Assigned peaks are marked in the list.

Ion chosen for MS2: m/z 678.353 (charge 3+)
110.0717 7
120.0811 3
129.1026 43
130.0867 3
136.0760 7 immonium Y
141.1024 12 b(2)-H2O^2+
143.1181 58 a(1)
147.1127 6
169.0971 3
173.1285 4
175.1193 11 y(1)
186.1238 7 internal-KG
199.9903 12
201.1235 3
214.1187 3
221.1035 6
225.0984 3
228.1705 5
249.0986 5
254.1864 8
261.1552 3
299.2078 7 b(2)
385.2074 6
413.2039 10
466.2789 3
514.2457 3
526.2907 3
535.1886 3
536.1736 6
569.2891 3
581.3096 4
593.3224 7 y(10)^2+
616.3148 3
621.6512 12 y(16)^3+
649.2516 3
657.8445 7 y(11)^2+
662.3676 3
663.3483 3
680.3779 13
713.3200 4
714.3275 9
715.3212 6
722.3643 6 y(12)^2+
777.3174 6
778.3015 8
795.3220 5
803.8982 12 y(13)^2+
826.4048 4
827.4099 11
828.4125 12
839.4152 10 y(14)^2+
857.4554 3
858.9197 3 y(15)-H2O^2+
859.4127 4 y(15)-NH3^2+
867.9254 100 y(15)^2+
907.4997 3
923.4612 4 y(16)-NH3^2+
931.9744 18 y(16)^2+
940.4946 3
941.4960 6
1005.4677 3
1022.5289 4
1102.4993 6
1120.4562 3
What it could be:
#1 (+57.02)-LKGAYEEGQEQLEAVRR [0.80]
Measured neutral mass: 2032.037 Da

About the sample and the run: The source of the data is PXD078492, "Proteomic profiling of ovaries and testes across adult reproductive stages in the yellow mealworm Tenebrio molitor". Derived from Tenebrio molitor. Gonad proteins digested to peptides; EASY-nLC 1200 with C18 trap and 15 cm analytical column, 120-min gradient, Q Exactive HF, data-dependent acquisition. Proteins were digested with trypsin. Fragment spectra were generated by HCD and measured on Q Exactive HF.